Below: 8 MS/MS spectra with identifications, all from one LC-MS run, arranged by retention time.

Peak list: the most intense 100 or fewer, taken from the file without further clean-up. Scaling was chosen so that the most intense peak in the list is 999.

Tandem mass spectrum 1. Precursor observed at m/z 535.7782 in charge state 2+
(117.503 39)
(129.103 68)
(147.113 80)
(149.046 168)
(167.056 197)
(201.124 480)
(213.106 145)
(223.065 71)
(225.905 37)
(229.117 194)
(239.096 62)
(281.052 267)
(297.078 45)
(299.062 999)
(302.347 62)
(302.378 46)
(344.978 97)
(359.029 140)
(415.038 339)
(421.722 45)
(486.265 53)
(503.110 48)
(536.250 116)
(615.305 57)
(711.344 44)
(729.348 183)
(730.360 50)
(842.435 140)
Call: DLINEHTTK (very high, 99%)
Modified residues: none | Monoisotopic mass: 1069.5404 Da | Error: +1.4 ppm | Explained intensity: 31% | Backbone bonds with an ion: 5 of 8 | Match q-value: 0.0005
Marked peaks: [(129.103, "y1-H2O"), (147.113, "y1"), (201.124, "a2"), (229.117, "b2"), (421.722, "y7^2+"), (486.265, "y4"), (615.305, "y5"), (711.344, "y6-H2O"), (729.348, "y6"), (842.435, "y7")]

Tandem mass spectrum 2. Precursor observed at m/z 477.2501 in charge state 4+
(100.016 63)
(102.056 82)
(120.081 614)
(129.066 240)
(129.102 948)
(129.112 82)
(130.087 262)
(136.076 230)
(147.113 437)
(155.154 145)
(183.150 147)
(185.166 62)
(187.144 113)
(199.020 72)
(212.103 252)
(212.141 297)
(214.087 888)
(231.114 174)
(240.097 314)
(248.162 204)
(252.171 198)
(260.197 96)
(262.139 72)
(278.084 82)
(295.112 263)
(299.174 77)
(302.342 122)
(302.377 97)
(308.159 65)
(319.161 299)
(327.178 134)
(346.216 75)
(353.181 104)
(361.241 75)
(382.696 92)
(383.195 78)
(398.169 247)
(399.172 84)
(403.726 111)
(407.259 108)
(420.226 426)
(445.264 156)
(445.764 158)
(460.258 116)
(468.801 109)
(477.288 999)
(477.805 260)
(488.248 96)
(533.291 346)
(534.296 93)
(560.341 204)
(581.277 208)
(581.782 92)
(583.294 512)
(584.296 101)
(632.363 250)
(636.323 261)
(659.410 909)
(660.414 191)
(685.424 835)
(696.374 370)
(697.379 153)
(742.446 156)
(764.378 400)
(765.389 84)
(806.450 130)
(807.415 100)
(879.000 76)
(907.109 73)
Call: RHLNDQPNADIVTIGDK (very high, 99%)
Modified residues: none | Monoisotopic mass: 1904.9704 Da | Error: +0.4 ppm | Explained intensity: 28% | Backbone bonds with an ion: 10 of 16 | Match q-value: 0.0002
Marked peaks: [(129.102, "y1-H2O"), (129.112, "a1"), (130.087, "y1-NH3"), (147.113, "y1"), (262.139, "y2"), (319.161, "y3"), (382.696, "b6^2+"), (383.195, "b6^2+ 13C"), (398.169, "PNAD internal"), (399.172, "PNAD internal 13C"), (407.259, "b3"), (488.248, "b8^2+"), (533.291, "y5"), (534.296, "y5 13C"), (581.277, "b10^2+"), (581.782, "b10^2+ 13C"), (632.363, "y6"), (636.323, "b5"), (764.378, "b6")]
Likely co-fragmented peptide: FM(+15.99)VQAITK (2+), giving y2 248.162, b2 295.112, y5 560.341, y6 659.410, y7 806.450, b7 807.415

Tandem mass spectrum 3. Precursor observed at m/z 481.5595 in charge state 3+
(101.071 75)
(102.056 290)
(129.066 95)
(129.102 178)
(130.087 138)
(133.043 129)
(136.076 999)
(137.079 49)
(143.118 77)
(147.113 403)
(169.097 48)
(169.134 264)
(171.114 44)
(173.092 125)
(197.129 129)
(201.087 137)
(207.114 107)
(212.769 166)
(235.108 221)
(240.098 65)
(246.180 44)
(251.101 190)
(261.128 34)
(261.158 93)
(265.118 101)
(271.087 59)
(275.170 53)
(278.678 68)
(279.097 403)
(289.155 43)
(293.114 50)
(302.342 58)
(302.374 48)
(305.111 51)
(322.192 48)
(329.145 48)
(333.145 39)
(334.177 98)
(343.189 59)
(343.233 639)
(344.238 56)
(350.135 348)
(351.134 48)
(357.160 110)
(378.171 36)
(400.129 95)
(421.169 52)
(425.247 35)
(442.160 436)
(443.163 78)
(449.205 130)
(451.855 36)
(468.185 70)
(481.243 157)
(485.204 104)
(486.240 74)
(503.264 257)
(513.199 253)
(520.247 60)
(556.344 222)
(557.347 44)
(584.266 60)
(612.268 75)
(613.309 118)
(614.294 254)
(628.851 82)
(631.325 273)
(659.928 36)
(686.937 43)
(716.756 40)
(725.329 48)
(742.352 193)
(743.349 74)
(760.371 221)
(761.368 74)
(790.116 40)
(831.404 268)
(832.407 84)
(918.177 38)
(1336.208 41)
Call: YDYAVAEQC(+57.02)PVK (very high, 99%)
Modified residues: carbamidomethylation on C9 | Monoisotopic mass: 1441.6548 Da | Error: +1.3 ppm | Explained intensity: 76% | Backbone bonds with an ion: 10 of 11 | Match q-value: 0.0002
Marked peaks: [(101.071, "Imm-Q"), (102.056, "Imm-E"), (129.102, "y1-H2O"), (130.087, "y1-NH3"), (133.043, "Imm-C(cam)"), (136.076, "Imm-Y"), (137.079, "Imm-Y 13C"), (143.118, "AV-CO internal"), (147.113, "y1"), (169.134, "PV-CO internal"), (171.114, "AV internal"), (173.092, "AE-CO internal"), (197.129, "PV internal"), (201.087, "AE internal"), (207.114, "YA-CO internal"), (235.108, "YA internal"), (246.180, "y2"), (251.101, "a2"), (279.097, "b2"), (329.145, "AEQ internal"), (334.177, "YAV internal"), (343.233, "y3"), (344.238, "y3 13C"), (350.135, "DYA internal"), (357.160, "C(+57.02)PV internal"), (442.160, "b3"), (443.163, "b3 13C"), (449.205, "DYAV internal"), (485.204, "a4"), (486.240, "y4-NH3"), (503.264, "y4"), (513.199, "b4"), (612.268, "b5"), (614.294, "y5-NH3"), (631.325, "y5"), (742.352, "y6-H2O"), (743.349, "y6-H2O 13C"), (760.371, "y6"), (761.368, "y6 13C"), (831.404, "y7"), (832.407, "y7 13C")]

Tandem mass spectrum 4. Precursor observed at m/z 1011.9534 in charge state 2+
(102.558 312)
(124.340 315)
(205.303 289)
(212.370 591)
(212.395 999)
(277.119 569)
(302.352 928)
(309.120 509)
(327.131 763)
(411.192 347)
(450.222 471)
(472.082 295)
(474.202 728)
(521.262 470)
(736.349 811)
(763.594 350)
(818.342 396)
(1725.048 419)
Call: (-17.03)-QSQFEQSNQNLSQASSEK (high, 90%)
Modified residues: cyclisation to pyroglutamate on the N-terminus | Monoisotopic mass: 2021.8926 Da | Error: -0.2 ppm | Explained intensity: 49% | Backbone bonds with an ion: 6 of 17 | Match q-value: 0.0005
Marked peaks: [(277.119, "FE internal"), (309.120, "b3-H2O"), (327.131, "b3"), (450.222, "y4"), (474.202, "b4"), (521.262, "y5"), (736.349, "y7"), (818.342, "b7")]

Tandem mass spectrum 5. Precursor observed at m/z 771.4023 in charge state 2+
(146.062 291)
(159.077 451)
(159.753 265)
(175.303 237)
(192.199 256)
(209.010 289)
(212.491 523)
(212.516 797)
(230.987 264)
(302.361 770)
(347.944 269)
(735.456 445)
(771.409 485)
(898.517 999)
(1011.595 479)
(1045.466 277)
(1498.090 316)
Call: SAEDQLYAITFRK (high, 90%)
Modified residues: none | Monoisotopic mass: 1540.7886 Da | Error: +1.0 ppm | Explained intensity: 32% | Backbone bonds with an ion: 4 of 12 | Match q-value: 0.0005
Marked peaks: [(159.077, "b2"), (735.456, "y6"), (898.517, "y7"), (1011.595, "y8")]

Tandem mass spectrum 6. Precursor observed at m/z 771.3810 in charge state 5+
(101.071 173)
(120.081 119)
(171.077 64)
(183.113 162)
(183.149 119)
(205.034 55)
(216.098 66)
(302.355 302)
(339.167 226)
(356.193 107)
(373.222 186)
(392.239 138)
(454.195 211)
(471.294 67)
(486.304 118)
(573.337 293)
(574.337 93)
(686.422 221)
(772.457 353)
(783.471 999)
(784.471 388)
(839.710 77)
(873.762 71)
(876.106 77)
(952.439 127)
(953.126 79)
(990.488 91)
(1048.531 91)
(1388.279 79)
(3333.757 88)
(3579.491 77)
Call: (-17.03)-QVQDFEENDHPNRVLEHLHSTAFQNTPLSLPTR (high, 90%)
Modified residues: cyclisation to pyroglutamate on the N-terminus | Monoisotopic mass: 3851.8616 Da | Error: +1.8 ppm | Explained intensity: 68% | Backbone bonds with an ion: 8 of 32 | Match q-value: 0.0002
Marked peaks: [(101.071, "Imm-Q"), (120.081, "Imm-F"), (183.113, "a2"), (216.098, "NT internal"), (339.167, "b3"), (356.193, "y3-NH3"), (373.222, "y3"), (392.239, "y7^2+"), (454.195, "b4"), (486.304, "y4"), (573.337, "y5"), (574.337, "y5 13C"), (686.422, "y6"), (783.471, "y7"), (784.471, "y7 13C"), (952.439, "b24^3+")]

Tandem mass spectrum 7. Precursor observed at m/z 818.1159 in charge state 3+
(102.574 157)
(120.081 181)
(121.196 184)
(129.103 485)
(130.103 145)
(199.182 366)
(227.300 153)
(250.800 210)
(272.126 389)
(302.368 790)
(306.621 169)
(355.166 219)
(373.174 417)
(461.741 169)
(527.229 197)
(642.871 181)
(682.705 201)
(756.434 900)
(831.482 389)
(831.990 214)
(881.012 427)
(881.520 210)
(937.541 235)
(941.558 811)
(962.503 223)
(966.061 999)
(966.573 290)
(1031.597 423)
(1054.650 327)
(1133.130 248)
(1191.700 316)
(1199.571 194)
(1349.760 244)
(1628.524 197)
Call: STTTMGLVQALSAHLGKPSIANVR (high, 90%)
Modified residues: none | Monoisotopic mass: 2451.3268 Da | Error: -0.4 ppm | Explained intensity: 56% | Backbone bonds with an ion: 10 of 23 | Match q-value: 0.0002
Marked peaks: [(272.126, "b3-H2O"), (373.174, "b4-H2O"), (756.434, "y7"), (831.482, "y16^2+"), (831.990, "y16^2+ 13C"), (881.012, "y17^2+"), (881.520, "y17^2+ 13C"), (937.541, "y18^2+"), (941.558, "y9"), (966.061, "y19^2+"), (1031.597, "y20^2+"), (1054.650, "y10"), (1191.700, "y11"), (1349.760, "y13")]

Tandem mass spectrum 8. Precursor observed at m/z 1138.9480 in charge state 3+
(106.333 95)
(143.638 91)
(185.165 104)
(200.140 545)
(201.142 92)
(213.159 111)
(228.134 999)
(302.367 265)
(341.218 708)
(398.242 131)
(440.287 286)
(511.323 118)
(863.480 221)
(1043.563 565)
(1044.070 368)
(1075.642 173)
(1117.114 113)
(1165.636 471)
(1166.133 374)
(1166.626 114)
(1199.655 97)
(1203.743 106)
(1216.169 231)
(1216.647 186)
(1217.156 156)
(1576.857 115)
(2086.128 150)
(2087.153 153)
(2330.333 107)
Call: NIIVATGSEVTPFPGIEIDEEKIVSSTGALSLK (high, 90%)
Modified residues: none | Monoisotopic mass: 3413.8181 Da | Error: +1.2 ppm | Explained intensity: 82% | Backbone bonds with an ion: 12 of 32 | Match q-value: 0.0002
Marked peaks: [(185.165, "IV-CO internal"), (200.140, "a2"), (201.142, "a2 13C"), (213.159, "IV internal"), (228.134, "b2"), (341.218, "b3"), (440.287, "b4"), (511.323, "b5"), (863.480, "y9"), (1043.563, "y20^2+"), (1044.070, "y20^2+ 13C"), (1075.642, "y11"), (1117.114, "y21^2+"), (1165.636, "y22^2+"), (1166.133, "y22^2+ 13C"), (1166.626, "y22^2+ 13C2"), (1203.743, "y12"), (1216.169, "y23^2+"), (1576.857, "y15"), (2086.128, "y20")]

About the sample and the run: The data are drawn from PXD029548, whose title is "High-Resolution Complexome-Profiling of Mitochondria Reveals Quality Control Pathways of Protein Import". The sample originates from Saccharomyces cerevisiae. The sample: material: isolated mitochondria; extract: digitonin-solubilised protein complexes, blue native gel slice; fraction: gel slice 113. The digesting enzyme was trypsin. The data come from Orbitrap Exploris 480.